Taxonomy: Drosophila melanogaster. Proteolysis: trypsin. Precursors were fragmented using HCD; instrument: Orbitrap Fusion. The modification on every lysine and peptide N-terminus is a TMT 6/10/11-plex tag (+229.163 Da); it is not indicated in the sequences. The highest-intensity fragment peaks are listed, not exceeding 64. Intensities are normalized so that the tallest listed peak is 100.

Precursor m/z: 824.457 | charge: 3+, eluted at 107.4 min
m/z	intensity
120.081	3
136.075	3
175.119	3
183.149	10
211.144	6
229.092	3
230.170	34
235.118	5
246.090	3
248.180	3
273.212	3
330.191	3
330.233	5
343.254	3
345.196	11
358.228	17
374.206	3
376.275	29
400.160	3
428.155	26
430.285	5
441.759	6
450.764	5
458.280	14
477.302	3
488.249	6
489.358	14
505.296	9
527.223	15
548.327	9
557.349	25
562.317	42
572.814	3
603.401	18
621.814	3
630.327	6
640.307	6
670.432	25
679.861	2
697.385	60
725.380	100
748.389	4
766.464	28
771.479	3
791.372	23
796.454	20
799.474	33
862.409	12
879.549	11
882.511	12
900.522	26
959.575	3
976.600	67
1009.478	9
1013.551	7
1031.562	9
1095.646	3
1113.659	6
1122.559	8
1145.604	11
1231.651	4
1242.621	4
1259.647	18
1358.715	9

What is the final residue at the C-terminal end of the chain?
Lysine, written K.

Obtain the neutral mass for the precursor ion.
It is 2470.349 Da, since (m/z − 1.00728) × 3 gives that value.

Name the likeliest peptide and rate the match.
DIVLETMNNVHPIYNIK [0.90]

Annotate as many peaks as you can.
136.075: Y immonium
183.149: PI-CO internal
211.144: PI internal
229.092: NN internal
230.170: intact tag
235.118: HP internal
246.090: MN internal
345.196: b1
374.206: PIY internal
376.275: y1
430.285: a2
458.280: b2
488.249: PIYN internal
489.358: y2
557.349: b3
603.401: y3
670.432: b4
748.389: b11^2+
766.464: y4
771.479: a5
799.474: b5
879.549: y5
882.511: b6-H2O
900.522: b6
959.575: y6-NH3
976.600: y6
1013.551: b7-H2O
1031.562: b7
1113.659: y7
1145.604: b8
1231.651: a9
1242.621: b9-NH3
1259.647: b9
1358.715: b10

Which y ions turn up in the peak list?
y1, y2, y3, y4, y5, y6 and y7.

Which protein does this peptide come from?
KRR1 small subunit processome component homolog (dbe, Q9VPU8), residues 186 to 202.

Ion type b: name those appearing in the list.
b1, b2, b3, b4, b5, b6, b7, b8, b9, b10 and b11.

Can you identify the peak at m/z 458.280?
What appears at m/z 458.280 is b2, namely the first 2 residues (DI), charge 1+.